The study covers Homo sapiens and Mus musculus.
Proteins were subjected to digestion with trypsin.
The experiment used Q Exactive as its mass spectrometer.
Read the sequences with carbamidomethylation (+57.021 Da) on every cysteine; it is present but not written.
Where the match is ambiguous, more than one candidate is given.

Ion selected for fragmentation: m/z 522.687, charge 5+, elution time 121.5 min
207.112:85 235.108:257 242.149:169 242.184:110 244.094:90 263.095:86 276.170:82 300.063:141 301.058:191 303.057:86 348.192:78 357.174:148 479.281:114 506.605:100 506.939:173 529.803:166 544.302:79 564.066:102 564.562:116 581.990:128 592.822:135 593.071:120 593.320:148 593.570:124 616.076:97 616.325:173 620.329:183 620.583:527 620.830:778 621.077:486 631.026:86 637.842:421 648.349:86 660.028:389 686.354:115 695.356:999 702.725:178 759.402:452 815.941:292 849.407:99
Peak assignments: 207.112 -> int. SF-CO; 235.108 -> int. SF; 242.149 -> b2; 242.184 -> int. LK; 244.094 -> int. QD; 276.170 -> int. FK; 348.192 -> int. SFL; 357.174 -> b3; 479.281 -> y8^2; 506.605 -> y13^3; 506.939 -> y13^3+i; 529.803 -> y9^2; 544.302 -> y14^3; 581.990 -> y15^3; 637.842 -> y11^2; 660.028 -> y17^3; 686.354 -> y12-H2O^2; 695.356 -> y12^2; 702.725 -> y18^3; 759.402 -> y13^2; 815.941 -> y14^2; 849.407 -> b7-NH3
First choice: LQDFKSFLLKDSETSQRLANLR [confident, 99%]
Mods: none; Cleavages seen: 11 of 21; Protein: Serine hydroxymethyltransferase, mitochondrial (SHMT2, P34897); Residues: 465-486; Protein's organism: Homo sapiens; Residues whose order the peaks leave open: L1-Q2, S6-F7, S12-E13, S15-R22